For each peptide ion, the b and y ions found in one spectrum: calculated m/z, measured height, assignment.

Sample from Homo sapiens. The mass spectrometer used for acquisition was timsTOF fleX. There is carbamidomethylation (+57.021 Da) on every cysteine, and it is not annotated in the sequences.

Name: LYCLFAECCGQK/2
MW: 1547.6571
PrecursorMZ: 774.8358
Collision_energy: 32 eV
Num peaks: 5
437.185 999 b3
768.375 725 b6
781.297 306 y6
852.334 628 y7
999.402 644 y8

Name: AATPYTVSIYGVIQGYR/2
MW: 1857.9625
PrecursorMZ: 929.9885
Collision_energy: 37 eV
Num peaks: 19
338.182 550 y2
395.204 632 y3
504.245 316 b5
523.262 469 y4
605.293 652 b6
636.346 92 y5
704.361 510 b7
735.415 92 y6
791.393 92 b8
792.436 703 y7
904.477 296 b9
955.500 428 y8
1067.541 92 b10
1068.584 265 y9
1155.616 438 y10
1254.684 418 y11
1336.715 999 b13
1355.732 398 y12
1615.848 102 y14

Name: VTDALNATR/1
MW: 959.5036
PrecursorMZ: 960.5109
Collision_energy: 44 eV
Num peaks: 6
347.204 999 y3
461.247 602 y4
500.271 361 b5
645.368 518 y6
685.352 891 b7
760.395 373 y7

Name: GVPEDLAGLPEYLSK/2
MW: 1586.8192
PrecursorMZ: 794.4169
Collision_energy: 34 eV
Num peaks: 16
234.145 472 y2
347.229 255 y3
498.219 328 b5
510.292 294 y4
611.304 477 b6
682.341 444 b7
736.388 999 y6
739.362 233 b8
849.472 211 y7
852.446 178 b9
906.493 411 y8
949.499 78 b10
977.530 461 y9
1090.614 216 y10
1205.641 261 y11
1334.684 128 y12

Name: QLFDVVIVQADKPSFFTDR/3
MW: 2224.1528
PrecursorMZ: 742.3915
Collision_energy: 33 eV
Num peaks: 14
242.150 303 b2
499.259 508 y8^2+
504.245 678 b4
656.320 80 y11^2+
705.854 473 y12^2+
762.396 749 y13^2+
811.930 999 y14^2+
815.466 294 b7
861.465 794 y15^2+
869.415 482 y7
914.535 89 b8
918.978 526 y16^2+
992.512 660 y17^2+
1113.630 348 b10

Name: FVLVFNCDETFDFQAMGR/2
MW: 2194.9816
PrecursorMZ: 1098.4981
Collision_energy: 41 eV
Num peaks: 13
247.144 655 b2
434.218 466 y4
459.297 444 b4
606.365 699 b5
709.345 777 y6
720.408 488 b6
824.372 511 y7
971.440 999 y8
995.466 522 b8
1072.488 444 y9
1124.508 266 b9
1316.558 611 y11
1476.588 355 y12

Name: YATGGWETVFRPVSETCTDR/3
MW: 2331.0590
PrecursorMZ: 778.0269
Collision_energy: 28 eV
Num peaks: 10
336.155 413 b3
634.807 507 b11^2+
684.322 485 y11^2+
732.867 65 b13^2+
776.383 427 b14^2+
784.380 688 y13^2+
868.346 297 y7
967.415 348 y8
970.452 999 y16^2+
1049.487 579 y18^2+

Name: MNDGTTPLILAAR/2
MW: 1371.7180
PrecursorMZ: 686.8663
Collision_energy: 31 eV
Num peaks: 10
361.118 874 b3
430.277 488 y4
519.187 897 b5
620.234 647 b6
753.498 999 y7
830.371 534 b8
854.546 272 y8
955.594 477 y9
1012.615 227 y10
1127.642 318 y11

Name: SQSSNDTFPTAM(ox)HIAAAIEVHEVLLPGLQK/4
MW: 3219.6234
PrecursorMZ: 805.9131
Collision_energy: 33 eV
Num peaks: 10
504.205 358 b5
542.330 999 y5
619.232 444 b6
655.414 579 y6
720.279 481 b7
844.491 136 y16^2+
867.348 284 b8
1044.489 579 b20^2+
1177.649 617 y22^2+
1361.779 493 y12

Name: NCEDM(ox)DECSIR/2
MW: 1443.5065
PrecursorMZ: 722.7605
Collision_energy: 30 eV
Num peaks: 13
375.235 717 y3
404.123 577 b3
519.150 960 b4
535.266 897 y4
664.308 833 y5
666.186 628 b5
779.335 320 y6
781.213 819 b6
910.255 474 b7
926.371 602 y7
1041.398 999 y8
1070.286 602 b8
1170.440 807 y9

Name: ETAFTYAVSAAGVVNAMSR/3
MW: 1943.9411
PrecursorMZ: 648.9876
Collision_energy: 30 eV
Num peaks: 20
302.135 79 b3
393.191 338 y3
452.737 519 y9^2+
464.229 283 y4
550.251 417 b5
578.271 385 y5
677.340 999 y6
713.314 716 b6
776.408 346 y7
784.351 307 b7
822.414 488 y16^2+
833.430 621 y8
883.420 79 b8
904.467 551 y9
970.452 71 b9
975.504 165 y10
1041.489 291 b10
1062.536 456 y11
1161.604 283 y12
1169.547 299 b12

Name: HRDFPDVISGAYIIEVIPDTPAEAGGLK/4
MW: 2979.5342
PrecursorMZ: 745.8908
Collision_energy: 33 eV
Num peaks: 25
384.675 729 b6^2+
422.232 539 y9^2+
445.277 180 y5
490.751 899 b8^2+
528.272 719 y11^2+
584.814 539 y12^2+
598.296 709 b11^2+
653.315 360 b5
679.828 709 b12^2+
736.370 809 b13^2+
742.409 549 y8
792.912 460 b14^2+
843.457 699 y9
857.433 549 b15^2+
867.411 200 b7
906.968 719 b16^2+
958.484 390 y10
963.510 729 b17^2+
980.495 220 b8
1055.537 999 y11
1057.573 300 y21^2+
1124.548 559 b10
1168.621 90 y12
1195.585 200 b11
1267.689 200 y13